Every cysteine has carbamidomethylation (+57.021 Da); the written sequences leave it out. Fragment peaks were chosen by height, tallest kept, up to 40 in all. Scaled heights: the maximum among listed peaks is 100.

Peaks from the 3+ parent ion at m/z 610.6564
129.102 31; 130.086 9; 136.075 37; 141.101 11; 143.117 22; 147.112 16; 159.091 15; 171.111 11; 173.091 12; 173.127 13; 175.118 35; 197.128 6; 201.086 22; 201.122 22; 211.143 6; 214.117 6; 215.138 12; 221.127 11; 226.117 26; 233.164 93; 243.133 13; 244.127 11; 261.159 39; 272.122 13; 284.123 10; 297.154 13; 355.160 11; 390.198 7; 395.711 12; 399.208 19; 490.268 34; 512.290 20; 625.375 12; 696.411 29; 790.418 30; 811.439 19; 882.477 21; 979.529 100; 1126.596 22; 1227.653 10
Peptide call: FLEAAATFPADALLSHR (0.99)
Mods: none
Calculated mass: 1828.9472 Da
Error: +0.1 ppm
Explained intensity: 73%
Backbone bonds with an ion: 12 of 16
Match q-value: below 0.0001
Protein match: Adenylosuccinate lyase (PTTT1_LOCUS28640, A0A8J9S8I6)
Protein's organism: Phaeodactylum tricornutum
Order taken from the database: F1-L2, S15-H16
Fragment ions:
173.091  int(AT)
173.127  int(LS-CO)
175.118  y1
201.086  int(EA)
201.122  int(LS)
214.117  int(AAA)
215.138  int(LE-CO)
226.117  int(AAT-H2O)
233.164  a2
243.133  int(LE)
244.127  int(AAT)
261.159  b2
272.122  int(EAA)
284.123  int(PAD)
355.160  int(PADA)
390.198  b3
399.208  y3
490.268  y9++
512.290  y4
625.375  y5
696.411  y6
811.439  y7
882.477  y8
979.529  y9
1126.596  y10
1227.653  y11

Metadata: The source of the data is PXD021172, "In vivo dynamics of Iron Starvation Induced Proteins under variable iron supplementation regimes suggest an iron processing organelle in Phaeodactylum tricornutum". The specimen is from Phaeodactylum tricornutum. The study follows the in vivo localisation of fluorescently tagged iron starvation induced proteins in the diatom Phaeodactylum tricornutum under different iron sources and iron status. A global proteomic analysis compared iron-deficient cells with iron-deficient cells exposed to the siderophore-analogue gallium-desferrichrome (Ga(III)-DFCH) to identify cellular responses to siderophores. Proteolytic enzyme: trypsin. Instrument: Q Exactive Plus.